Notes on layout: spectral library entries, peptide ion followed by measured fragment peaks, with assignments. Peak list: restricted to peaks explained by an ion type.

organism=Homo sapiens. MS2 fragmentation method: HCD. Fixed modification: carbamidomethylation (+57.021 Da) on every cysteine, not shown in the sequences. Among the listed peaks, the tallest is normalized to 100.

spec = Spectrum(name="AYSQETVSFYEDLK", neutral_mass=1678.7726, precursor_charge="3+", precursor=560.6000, x=[120.081,129.102,130.086,136.076,147.113,173.129,198.087,201.123,207.113,216.098,235.107,245.077,258.108,260.197,265.118,283.144,293.113,311.138,345.141,375.224,398.169,408.140,432.187,446.189,486.258,504.266,555.209,579.240,662.276,667.329,680.288,761.348,814.397,883.416,901.429,1000.496,1101.545,1230.580], ab=[87,20,9,84,19,5,4,6,100,27,29,9,6,39,5,10,11,6,11,20,5,35,6,6,8,27,7,9,22,90,10,7,41,6,86,10,6,4], ion=["F immonium","y1-18","y1-17","Y immonium","y1","internal TV-28","internal SQ-18","internal TV","a2","internal SQ","b2","internal ED","internal QE","y2","internal YE-28","internal FY-28","internal YE","internal FY","internal SQE","y3","internal SFY","internal YED","b4-18","internal SQET","y4-18","y4","internal FYED","b5","b6-18","y5","b6","b7-18","y6","y7-18","y7","y8","y9","y10"])
Confidence: firm

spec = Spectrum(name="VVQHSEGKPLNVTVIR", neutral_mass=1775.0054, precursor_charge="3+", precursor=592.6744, x=[110.071,171.149,175.119,199.143,327.202,456.286,464.260,483.943,488.318,526.628,538.296,559.651,586.669,656.881,701.431,716.403,725.408,780.434,780.929,789.441,814.512,865.449,911.565,1312.751], ab=[36,42,19,23,14,40,11,37,49,11,10,19,14,58,69,12,65,19,45,16,25,15,100,11], ion=["H immonium","a2","y1","b2","b3","y8^2+","b4","y13^3+","y4","y14^3+","b10^2+","y15^3+","prec-18^3+","y12^2+","y6","y13-18^2+","y13^2+","y14-18^2+","y14-17^2+","y14^2+","y7","b8","y8","y12"])
Confidence: firm